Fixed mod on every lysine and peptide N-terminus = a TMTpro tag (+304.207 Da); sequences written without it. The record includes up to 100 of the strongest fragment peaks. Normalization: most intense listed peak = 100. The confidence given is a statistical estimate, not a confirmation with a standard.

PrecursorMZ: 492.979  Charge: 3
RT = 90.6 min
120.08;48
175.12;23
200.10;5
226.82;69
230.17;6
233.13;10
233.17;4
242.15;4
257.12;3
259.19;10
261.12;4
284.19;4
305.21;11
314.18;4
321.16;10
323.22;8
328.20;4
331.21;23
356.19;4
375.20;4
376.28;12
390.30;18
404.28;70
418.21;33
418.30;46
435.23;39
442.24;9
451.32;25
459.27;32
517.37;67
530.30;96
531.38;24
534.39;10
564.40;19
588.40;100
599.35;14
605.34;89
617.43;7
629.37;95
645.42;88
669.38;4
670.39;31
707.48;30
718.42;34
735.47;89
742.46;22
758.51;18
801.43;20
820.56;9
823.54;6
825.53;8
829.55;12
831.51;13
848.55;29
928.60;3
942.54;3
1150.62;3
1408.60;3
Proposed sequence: ILGFLVAQGVR - near certain, 99%
PTMs: only the fixed ones | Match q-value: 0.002 | Protein: Uncharacterized protein (Bd2423, Q6MKH0) | Measured neutral mass: 1475.915 Da | Stretches of unproven order: G9-V10
Peaks accounted for: 120.08 [F immonium]; 175.12 [y(1)]; 200.10 [internal AQ]; 257.12 [internal AQG]; 284.19 [internal LVA]; 305.21 [intact tag]; 314.18 [y(3)-17]; 331.21 [y(3)]; 356.19 [internal VAQG]; 390.30 [a(1)]; 418.30 [b(1)]; 442.24 [y(4)-17]; 459.27 [y(4)]; 530.30 [y(5)]; 531.38 [b(2)]; 588.40 [b(3)]; 629.37 [y(6)]; 707.48 [a(4)]; 735.47 [b(4)]; 742.46 [y(7)]; 820.56 [a(5)]; 848.55 [b(5)]

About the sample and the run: The sample was sourced from Bdellovibrio bacteriovorus HD100. Experimental condition: strain: HD100 and K-12 MG1655; material: cell pellet; genotype: wild type; medium: Ca/HEPES buffer. Digestion enzyme: trypsin. The experiment used Orbitrap Fusion Lumos as its mass spectrometer.